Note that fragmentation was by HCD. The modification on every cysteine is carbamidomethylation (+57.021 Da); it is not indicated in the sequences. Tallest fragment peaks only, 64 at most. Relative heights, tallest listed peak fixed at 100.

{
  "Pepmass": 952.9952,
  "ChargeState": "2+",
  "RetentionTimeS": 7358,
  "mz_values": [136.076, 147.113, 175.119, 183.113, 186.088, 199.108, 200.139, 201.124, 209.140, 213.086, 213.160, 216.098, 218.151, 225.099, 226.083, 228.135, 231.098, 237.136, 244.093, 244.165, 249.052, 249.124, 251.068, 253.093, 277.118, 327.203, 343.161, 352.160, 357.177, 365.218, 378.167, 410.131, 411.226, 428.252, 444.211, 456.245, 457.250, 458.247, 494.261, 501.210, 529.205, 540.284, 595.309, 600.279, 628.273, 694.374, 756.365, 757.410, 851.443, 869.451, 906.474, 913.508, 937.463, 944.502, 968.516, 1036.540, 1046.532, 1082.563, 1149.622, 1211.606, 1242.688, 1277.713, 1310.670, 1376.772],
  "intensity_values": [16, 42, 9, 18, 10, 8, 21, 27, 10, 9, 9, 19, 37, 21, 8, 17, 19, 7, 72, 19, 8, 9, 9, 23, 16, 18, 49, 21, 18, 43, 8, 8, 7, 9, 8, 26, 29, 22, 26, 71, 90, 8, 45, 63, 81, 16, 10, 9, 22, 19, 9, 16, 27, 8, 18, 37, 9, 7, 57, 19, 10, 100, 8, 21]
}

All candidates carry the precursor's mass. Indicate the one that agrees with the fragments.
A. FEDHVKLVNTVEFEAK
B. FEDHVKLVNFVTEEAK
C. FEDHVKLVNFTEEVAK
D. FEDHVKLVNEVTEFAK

The answer is D, FEDHVKLVNEVTEFAK.

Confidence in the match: 0.99
Peak annotations:
y1	147.113
y2	218.151
y3	365.218
y4	494.261
y5	595.309
y6	694.374
y8	937.463
y9	1036.540
y10	1149.622
y11	1277.713
y12	1376.772
b2	277.118
b4	529.205
b5	628.273
b6	756.365
b7	869.451
b8	968.516
b9	1082.563
b10	1211.606
b11	1310.670
y2-H2O	200.139
y2-NH3	201.124
b7-H2O	851.443
a2	249.124
a4	501.210
a5	600.279
HV-CO internal	209.140
TE-H2O internal	213.086
LV internal	213.160
NE-CO internal	216.098
DH-CO internal	225.099
NE-H2O internal	226.083
TE internal	231.098
HV internal	237.136
NE internal	244.093
DH internal	253.093
LVN internal	327.203
VNE internal	343.161
DHV internal	352.160
TEF internal	378.167
NEVT internal	444.211
LVNE internal	456.245